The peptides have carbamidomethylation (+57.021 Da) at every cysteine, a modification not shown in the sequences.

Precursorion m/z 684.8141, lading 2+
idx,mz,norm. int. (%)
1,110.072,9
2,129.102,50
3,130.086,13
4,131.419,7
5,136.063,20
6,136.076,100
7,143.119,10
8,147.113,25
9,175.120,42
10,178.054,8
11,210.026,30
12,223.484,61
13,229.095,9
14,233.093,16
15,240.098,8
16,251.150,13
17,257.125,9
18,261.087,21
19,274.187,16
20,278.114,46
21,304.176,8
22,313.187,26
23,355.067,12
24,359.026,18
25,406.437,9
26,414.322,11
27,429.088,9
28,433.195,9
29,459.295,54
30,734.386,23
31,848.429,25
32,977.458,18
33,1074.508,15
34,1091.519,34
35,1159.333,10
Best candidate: YNNENGSMPSKK, 99%
Calculated monoisotopic mass: 1367.6140 Da
Error: -0.2 ppm
Bonds covered: 5 of 11
Protein's organism: Saccharomyces cerevisiae
Neutral mass: 1367.614 Da
Order not shown by the fragments: Y1-N2, N3-E4, G6-M8, P9-K11
Assignments: 129.102 is y1-H2O; 130.086 is y1-NH3; 136.076 is imm Y; 147.113 is y1; 229.095 is int(NN); 261.087 is b2-NH3; 278.114 is b2; 313.187 is int(PSK); 459.295 is y4; 734.386 is y7; 848.429 is y8; 1091.519 is y10

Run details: Species in the dataset: Chlamydomonas reinhardtii and Saccharomyces cerevisiae. Recorded for this sample: material: cell lysate; medium: full medium with 2% glucose; extract: GFP-Trap co-immunoprecipitation, on-bead tryptic digest. Peptides were produced with trypsin as the protease. These spectra were measured on Q Exactive HF. Processing: isotope clusters collapsed and converted to charge 1; other peaks left as measured.